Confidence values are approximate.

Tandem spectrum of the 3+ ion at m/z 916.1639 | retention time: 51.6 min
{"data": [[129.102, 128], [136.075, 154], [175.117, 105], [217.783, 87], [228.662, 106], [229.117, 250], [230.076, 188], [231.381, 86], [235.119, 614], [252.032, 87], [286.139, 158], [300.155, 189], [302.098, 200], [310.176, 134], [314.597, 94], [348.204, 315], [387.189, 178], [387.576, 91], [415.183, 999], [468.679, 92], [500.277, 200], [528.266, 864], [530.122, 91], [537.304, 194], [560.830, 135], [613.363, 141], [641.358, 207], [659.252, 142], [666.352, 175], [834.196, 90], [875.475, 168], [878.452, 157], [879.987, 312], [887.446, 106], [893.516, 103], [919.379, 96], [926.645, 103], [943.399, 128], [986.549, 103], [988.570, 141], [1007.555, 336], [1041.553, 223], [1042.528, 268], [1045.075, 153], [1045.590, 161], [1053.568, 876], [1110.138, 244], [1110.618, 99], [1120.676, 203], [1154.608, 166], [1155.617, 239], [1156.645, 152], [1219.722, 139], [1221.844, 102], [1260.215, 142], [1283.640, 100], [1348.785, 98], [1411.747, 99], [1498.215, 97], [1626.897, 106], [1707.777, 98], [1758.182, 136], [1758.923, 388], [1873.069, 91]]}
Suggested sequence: LDGEIIPHIPANQEVLNKVEVQYK
Reliability: 99%
Could also be: none close
Precursor mass error: -0.1 ppm
Intensity explained: 60%
Bond coverage: 15 of 23
Organism: Homo sapiens
Order taken from the database: L1-D2, P7-H8, P10-A11, N12-E14, K18-V19, V21-Q22, Y23-K24
Ions assigned:
129.102  y1-H2O
136.075  imm(Y)
229.117  b2
235.119  PH internal
286.139  b3
300.155  GEI internal
302.098  DGE internal
310.176  y2
348.204  IPH internal
387.189  a4
415.183  b4
528.266  b5
537.304  y4
560.830  y9^2
641.358  b6
666.352  y5
875.475  b8
879.987  y15^2
893.516  y7
1007.555  y8
1045.075  y18-NH3^2
1053.568  y18^2
1156.645  b11
1219.722  y10
1758.923  y15

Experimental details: Source organism: Homo sapiens. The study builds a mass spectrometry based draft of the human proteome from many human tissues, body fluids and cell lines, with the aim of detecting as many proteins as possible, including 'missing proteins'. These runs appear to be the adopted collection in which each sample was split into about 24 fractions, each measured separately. Enzymatic digestion was performed using trypsin. For these spectra the fragmentation method was HCD.